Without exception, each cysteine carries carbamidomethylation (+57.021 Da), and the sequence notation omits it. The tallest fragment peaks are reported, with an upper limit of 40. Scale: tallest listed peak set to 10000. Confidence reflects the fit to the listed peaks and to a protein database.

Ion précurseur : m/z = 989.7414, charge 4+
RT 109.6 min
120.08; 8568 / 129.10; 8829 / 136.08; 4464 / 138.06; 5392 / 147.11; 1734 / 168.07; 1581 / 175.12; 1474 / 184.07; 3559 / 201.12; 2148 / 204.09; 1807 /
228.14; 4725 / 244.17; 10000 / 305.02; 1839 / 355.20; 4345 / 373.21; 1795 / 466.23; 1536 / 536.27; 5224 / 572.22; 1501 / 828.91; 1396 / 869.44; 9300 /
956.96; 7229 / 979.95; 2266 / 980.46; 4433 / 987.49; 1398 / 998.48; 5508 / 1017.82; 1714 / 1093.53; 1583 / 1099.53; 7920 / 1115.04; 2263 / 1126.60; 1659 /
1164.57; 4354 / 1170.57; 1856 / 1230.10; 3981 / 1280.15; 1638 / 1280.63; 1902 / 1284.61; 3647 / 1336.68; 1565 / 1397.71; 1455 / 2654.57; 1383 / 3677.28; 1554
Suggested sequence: LKTEPEEVSIEDSAQSDLKEVMVLNATESFVYEPK at M+1
Match probability: 90%
Intensity explained: 71% | From protein: Gamma-interferon-inducible protein 16 (IFI16, Q16666) | Residues: 560-594 | Protein's organism: Homo sapiens
Ions assigned:
120.08; 8568 F immonium / 129.10; 8829 y1-18 / 136.08; 4464 Y immonium / 138.06; 5392 unknown / 147.11; 1734 y1 / 168.07; 1581 unknown / 175.12; 1474 unknown / 184.07; 3559 unknown / 201.12; 2148 int(SI) / 204.09; 1807 unknown /
228.14; 4725 int(LN) / 244.17; 10000 y2 / 305.02; 1839 unknown / 355.20; 4345 y3-18 / 373.21; 1795 y3 / 466.23; 1536 unknown / 536.27; 5224 y4 / 572.22; 1501 unknown / 828.91; 1396 b15^2 / 869.44; 9300 y7 /
956.96; 7229 unknown / 979.95; 2266 unknown / 980.46; 4433 y8-18 / 987.49; 1398 unknown / 998.48; 5508 y8 / 1017.82; 1714 unknown / 1093.53; 1583 unknown / 1099.53; 7920 y9 / 1115.04; 2263 b20^2 / 1126.60; 1659 b10 /
1164.57; 4354 b21^2 / 1170.57; 1856 y10 / 1230.10; 3981 b22^2 / 1280.15; 1638 unknown / 1280.63; 1902 unknown / 1284.61; 3647 y11 / 1336.68; 1565 unknown / 1397.71; 1455 y12 / 2654.57; 1383 unknown / 3677.28; 1554 unknown

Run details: Species: Homo sapiens. Sample details: material: bladder tissue; method: LC-MS/MS, Q Exactive HF. The proteins were cleaved with trypsin. Tandem mass spectra were obtained by HCD.